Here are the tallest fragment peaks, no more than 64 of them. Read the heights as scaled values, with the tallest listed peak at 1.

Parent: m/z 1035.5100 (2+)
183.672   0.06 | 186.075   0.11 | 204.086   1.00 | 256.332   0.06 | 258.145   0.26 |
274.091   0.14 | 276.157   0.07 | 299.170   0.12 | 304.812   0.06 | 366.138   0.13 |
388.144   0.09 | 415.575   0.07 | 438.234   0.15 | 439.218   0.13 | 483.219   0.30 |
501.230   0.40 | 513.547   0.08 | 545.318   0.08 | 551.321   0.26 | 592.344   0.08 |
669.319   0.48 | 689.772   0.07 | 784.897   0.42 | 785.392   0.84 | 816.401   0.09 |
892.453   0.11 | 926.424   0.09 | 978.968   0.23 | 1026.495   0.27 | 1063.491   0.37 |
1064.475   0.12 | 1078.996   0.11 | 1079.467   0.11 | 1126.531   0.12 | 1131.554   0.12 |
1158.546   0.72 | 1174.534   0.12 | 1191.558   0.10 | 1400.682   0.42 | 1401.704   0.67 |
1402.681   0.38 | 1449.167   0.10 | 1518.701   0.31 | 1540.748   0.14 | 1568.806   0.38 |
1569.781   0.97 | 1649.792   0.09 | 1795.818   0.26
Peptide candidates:
1) LGQSDPAPLQHQMDIYQ[Deamidated]K [85%]
2) LGQSDPAPLQHQ[Deamidated]MDIYQK [15%]
Mods: deamidation on Q17 | Calculated monoisotopic mass: 2068.9888 Da | Precursor error: +8.0 ppm | Cleavages seen: 10 of 17 | Protein match: Transketolase (TKT, P29401) | Organism: Homo sapiens | Residues whose order the peaks leave open: G2-Q3, S4-D5, P6-A7, P8-L9, Q12-D14, Q17-K18
Marked peaks, taking the likeliest candidate:
- 276.157: y2+
- 439.218: y3+
- 926.424: y7+
- 1063.491: y8+
- 1191.558: y9+
- 1401.704: y11+
- 1569.781: y13+
- 785.392: y13++
- 978.968: y17++
- 299.170: b3+
- 501.230: b5+
- 669.319: b7+
- 1518.701: b14+
- 816.401: b15++
- 258.145: y2-H2O+
- 1174.534: y9-NH3+
- 483.219: b5-H2O+
- 1026.495: prec-H2O++

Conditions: organism=Homo sapiens. Recorded for this sample: material: exosomes (extracellular vesicles) from AML blasts; clinical group: acute myeloid leukemia; method: LC-MS/MS, Q Exactive. Protease used: trypsin. Which fragmentation method? HCD.